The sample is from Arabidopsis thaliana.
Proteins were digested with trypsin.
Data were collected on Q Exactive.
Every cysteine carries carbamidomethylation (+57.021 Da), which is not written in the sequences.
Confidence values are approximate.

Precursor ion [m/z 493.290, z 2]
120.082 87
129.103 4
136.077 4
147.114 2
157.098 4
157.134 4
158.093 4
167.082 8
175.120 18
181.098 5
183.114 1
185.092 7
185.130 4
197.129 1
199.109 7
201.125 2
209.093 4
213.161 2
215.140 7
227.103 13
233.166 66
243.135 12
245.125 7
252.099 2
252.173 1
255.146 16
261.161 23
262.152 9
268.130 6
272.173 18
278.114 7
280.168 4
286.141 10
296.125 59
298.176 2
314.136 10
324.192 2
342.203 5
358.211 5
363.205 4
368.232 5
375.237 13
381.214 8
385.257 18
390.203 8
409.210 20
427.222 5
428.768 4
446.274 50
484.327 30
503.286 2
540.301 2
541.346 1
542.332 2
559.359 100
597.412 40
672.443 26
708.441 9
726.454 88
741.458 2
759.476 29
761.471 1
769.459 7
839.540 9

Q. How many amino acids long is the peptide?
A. Its length is 9 residues.

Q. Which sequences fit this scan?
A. [Formyl]-TPSILALSR
Conf.: fairly high, 85%
Runners-up: T[Formyl]PSILALSR [very low, 5%]

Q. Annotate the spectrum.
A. 157.098 -> int(PS-CO), 157.134 -> int(LA-CO), 158.093 -> y1-NH3, 167.082 -> int(PS-H2O), 175.120 -> y1, 183.114 -> int(SI-H2O), 185.092 -> int(PS), 185.130 -> int(LA), 199.109 -> a2, 201.125 -> int(SI), 209.093 -> b2-H2O, 227.103 -> b2, 245.125 -> y2-NH3, 262.152 -> y2, 280.168 -> int(PSI-H2O), 286.141 -> a3, 296.125 -> b3-H2O, 298.176 -> int(PSI), 314.136 -> b3, 358.211 -> y3-NH3, 375.237 -> y3, 409.210 -> b4-H2O, 427.222 -> b4, 428.768 -> y8++, 446.274 -> y4, 540.301 -> b5, 541.346 -> y5-H2O, 542.332 -> y5-NH3, 559.359 -> y5, 672.443 -> y6, 741.458 -> y7-H2O, 759.476 -> y7

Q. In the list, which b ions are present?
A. b2, b3, b4 and b5.

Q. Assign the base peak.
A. At m/z 559.359: y5, corresponding to the last 5 residues (LALSR), charge 1+.